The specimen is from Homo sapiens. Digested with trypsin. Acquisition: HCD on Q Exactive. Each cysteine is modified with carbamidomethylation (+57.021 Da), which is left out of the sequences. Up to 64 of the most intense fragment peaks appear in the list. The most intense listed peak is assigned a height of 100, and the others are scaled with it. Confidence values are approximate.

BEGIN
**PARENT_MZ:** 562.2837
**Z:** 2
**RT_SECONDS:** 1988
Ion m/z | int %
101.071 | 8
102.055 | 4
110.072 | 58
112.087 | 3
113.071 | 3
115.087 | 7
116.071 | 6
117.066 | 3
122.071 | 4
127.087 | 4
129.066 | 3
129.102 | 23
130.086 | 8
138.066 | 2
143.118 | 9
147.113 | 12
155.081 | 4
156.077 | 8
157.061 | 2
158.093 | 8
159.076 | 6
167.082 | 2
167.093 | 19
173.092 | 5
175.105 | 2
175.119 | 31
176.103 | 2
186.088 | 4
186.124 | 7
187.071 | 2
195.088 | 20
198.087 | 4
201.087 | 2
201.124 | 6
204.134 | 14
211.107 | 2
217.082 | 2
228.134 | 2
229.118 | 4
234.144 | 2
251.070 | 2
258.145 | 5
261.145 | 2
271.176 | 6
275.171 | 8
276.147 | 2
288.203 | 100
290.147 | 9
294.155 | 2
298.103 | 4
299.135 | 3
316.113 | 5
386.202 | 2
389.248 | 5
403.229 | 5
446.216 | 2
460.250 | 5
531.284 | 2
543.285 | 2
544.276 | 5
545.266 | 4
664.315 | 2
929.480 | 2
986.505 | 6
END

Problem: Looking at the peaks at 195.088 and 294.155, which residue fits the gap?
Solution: Gap of 99.067 observed, consistent with residue mass 99.068 for valine (V).

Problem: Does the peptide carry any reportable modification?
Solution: Nope.

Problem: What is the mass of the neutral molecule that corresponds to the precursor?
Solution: The neutral mass is 1122.553 Da, from (m/z − 1.00728) × 2.

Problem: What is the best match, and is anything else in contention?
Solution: HGVNNAAGQAGK (confident, 99%)

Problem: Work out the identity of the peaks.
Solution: 110.072 immonium H, 129.102 y1-H2O, 195.088 b2, 167.093 a2, 204.134 y2, 147.113 y1, 130.086 y1-NH3, 101.071 immonium Q, 275.171 y3, 186.124 y2-H2O, 986.505 y11, 403.229 y4, 460.250 y5, 258.145 y3-NH3, 386.202 y4-NH3, 664.315 b7, 276.147 b3-H2O, 294.155 b3, 531.284 y6, 929.480 y10

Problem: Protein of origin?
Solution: Isoform 2 of Suprabasin (SBSN, Q6UWP8-2), residues 117 to 128.

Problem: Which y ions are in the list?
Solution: y1, y2, y3, y4, y5, y6, y10 and y11.

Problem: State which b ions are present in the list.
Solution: b2, b3 and b7.